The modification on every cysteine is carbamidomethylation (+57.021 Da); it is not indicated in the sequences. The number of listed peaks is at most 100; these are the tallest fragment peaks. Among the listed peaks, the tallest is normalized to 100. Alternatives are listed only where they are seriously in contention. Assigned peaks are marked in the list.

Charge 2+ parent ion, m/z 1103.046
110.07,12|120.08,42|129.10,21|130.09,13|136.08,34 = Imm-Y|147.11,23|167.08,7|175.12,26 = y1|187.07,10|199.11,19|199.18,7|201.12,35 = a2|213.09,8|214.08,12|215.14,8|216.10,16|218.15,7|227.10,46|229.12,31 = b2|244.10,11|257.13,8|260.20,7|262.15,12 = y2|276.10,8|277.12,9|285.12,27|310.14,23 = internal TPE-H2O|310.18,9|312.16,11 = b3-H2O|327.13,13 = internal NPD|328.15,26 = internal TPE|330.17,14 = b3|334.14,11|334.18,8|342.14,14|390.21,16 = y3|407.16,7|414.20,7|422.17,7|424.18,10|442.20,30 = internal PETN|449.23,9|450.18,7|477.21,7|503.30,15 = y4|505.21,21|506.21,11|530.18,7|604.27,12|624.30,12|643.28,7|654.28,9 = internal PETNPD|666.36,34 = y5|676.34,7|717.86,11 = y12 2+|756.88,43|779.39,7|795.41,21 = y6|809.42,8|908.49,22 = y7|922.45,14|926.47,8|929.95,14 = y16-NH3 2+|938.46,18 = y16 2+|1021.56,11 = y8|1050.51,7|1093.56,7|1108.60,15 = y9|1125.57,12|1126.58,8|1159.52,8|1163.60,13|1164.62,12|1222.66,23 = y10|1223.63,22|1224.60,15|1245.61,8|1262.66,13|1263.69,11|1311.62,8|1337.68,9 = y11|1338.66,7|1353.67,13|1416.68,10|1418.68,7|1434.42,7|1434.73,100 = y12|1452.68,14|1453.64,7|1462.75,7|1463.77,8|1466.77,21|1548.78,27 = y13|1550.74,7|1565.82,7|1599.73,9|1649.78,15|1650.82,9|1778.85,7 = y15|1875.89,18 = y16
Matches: {"DLTPETNPDNSLLEYLQSR": 0.99}
Modifications: none
Molecular formula: C94H149N25O36
Theoretical neutral mass: 2204.0597 Da
Share of listed intensity explained: 42%
Backbone bonds with an ion: 16 of 18
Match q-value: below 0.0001
Source protein: Tyrosine--tRNA ligase (CAALFM_C601050WA, Q59WU2)
Residues: 41-59
Measured neutral mass: 2204.077 Da
Stretches of unproven order: D1-L2, E5-T6

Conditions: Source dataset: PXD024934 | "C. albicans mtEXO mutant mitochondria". Taxon: Candida albicans. Digest: trypsin. These are HCD spectra acquired on LTQ Orbitrap Elite.